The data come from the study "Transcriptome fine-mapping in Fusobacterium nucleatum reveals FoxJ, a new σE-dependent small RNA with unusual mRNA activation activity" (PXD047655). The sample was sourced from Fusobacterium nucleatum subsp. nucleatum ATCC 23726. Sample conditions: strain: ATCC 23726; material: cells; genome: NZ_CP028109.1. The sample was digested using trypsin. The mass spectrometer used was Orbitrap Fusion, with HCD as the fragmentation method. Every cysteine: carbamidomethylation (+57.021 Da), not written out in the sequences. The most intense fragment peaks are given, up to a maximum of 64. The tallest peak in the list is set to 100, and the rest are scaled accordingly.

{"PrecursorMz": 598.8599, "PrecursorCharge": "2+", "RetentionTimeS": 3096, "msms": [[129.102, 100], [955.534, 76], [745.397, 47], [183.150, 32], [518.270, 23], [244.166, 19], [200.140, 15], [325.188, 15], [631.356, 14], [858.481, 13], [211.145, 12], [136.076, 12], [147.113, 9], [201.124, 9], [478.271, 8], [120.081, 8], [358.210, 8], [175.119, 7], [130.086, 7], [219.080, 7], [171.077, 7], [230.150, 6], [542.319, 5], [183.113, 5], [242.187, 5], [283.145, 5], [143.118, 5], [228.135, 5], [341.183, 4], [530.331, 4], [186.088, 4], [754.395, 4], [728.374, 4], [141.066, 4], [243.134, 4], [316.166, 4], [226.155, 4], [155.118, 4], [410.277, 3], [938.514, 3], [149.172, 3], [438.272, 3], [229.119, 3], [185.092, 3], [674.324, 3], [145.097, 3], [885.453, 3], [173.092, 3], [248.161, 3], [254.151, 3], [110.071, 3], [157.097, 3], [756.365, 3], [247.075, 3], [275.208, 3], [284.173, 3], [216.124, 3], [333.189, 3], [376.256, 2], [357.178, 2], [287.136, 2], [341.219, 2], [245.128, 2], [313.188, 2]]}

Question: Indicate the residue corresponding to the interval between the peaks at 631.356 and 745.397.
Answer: Between the peaks lies a gap of 114.041, matching asparagine (N), for which the residue mass is 114.043.

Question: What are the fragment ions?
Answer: 955.534 y9, 745.397 y7, 518.270 y5, 325.188 int PIN, 631.356 y6, 858.481 y8, 478.271 y9^2+, 175.119 y1, 542.319 y10^2+, 242.187 b2, 728.374 y7-NH3, 316.166 y3-NH3, 938.514 y9-NH3, 438.272 int PINI, 333.189 y3, 287.136 int QAS, 341.219 int INI, 245.128 y2-NH3

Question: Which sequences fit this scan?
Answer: IKPINIGQASR, probability 99%